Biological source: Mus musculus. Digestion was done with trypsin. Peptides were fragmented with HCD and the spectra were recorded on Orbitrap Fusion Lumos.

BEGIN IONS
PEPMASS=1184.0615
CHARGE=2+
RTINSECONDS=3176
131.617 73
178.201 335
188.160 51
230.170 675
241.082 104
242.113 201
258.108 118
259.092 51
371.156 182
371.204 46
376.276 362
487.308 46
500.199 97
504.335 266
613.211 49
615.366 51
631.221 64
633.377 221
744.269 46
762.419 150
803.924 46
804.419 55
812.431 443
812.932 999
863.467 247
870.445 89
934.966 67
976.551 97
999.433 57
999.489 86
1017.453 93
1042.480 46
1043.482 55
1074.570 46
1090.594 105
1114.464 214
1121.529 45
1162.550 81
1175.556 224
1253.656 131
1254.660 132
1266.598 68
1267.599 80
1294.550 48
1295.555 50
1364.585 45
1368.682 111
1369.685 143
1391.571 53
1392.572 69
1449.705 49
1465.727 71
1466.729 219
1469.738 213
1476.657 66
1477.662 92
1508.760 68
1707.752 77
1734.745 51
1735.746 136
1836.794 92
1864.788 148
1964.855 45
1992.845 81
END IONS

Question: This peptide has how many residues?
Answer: 17 amino acid residues.

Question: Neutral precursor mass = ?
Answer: Mass (neutral) 2366.108 Da, computed as (m/z − 1.00728) × 2.

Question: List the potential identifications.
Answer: (ac)-AQEEEDVRDYNLTEEQK(tmt) [near certain]

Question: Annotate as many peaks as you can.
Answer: cleaved tag at 230.170, y11++ at 812.431, y1 at 376.276, y2 at 504.335, y5 at 863.467, precursor-NH3++ at 1175.556, y3 at 633.377, b9 at 1114.464, b2 at 242.113, b3 at 371.156, y4 at 762.419, y9 iso1 at 1369.685, y8 iso1 at 1254.660, y8 at 1253.656, y9 at 1368.682, y7 at 1090.594, y6 at 976.551, b4 at 500.199, b11 iso1 at 1392.572, b8 at 999.433, y11-NH3++ iso1 at 804.419, b11 at 1391.571, b14 at 1734.745, y3-H2O at 615.366, DVR internal at 371.204, y2-NH3 at 487.308, y11-NH3++ at 803.924, b6 at 744.269

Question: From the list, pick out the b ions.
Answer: b2, b3, b4, b6, b8, b9, b11 and b14.

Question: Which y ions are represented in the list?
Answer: y1, y2, y3, y4, y5, y6, y7, y8, y9 and y11.